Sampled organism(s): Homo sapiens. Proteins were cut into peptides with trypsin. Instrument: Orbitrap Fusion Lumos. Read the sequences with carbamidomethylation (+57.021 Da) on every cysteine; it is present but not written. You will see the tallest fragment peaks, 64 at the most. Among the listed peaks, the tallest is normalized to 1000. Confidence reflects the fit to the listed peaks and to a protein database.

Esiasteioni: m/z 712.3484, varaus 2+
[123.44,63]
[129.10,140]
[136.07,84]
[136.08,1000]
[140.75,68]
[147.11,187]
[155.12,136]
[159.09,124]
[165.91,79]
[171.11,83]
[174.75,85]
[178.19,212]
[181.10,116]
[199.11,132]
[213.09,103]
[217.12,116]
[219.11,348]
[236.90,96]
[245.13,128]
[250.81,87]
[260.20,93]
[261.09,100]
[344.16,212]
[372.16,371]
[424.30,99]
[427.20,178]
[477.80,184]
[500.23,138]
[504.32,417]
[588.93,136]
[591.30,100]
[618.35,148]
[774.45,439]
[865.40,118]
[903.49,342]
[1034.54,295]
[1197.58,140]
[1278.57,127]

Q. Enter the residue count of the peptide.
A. Its length is 12 residues.

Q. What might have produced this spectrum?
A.
- EPYMEGVNPFIK (99%)

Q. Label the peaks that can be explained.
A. y_1-H2O = 129.10 | imm(Y) = 136.08 | y_1 = 147.11 | a_2 = 199.11 | internal-PF = 245.13 | y_2 = 260.20 | b_3-H2O = 372.16 | y_4 = 504.32 | y_5 = 618.35 | y_7 = 774.45 | y_8 = 903.49 | y_9 = 1034.54 | y_10 = 1197.58